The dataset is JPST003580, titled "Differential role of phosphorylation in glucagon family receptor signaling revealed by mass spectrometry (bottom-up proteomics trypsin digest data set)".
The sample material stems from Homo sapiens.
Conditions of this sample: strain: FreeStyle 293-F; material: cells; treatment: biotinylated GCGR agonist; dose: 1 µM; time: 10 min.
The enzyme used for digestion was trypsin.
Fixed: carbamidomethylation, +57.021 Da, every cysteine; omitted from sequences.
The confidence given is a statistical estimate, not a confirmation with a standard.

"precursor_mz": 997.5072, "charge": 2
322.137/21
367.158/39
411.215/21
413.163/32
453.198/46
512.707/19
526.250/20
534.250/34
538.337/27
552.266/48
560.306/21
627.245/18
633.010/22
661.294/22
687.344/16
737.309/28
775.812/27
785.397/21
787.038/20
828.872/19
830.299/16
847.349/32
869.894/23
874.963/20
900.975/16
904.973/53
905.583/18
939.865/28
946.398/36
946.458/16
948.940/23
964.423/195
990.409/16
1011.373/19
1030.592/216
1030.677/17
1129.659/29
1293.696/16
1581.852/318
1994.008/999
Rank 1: EGPEPPEEVPPPTTPPVPK
Confidence in the match: weak, 60%
Other contenders: something unlisted, weak, 40%
Peaks accounted for: [(413.163, "b4+"), (453.198, "EPPE internal"), (552.266, "PPEEV internal"), (847.349, "b8-H2O+"), (964.423, "b9+"), (1030.592, "y10+"), (1129.659, "y11+"), (1581.852, "y15+"), (1994.008, "p+")]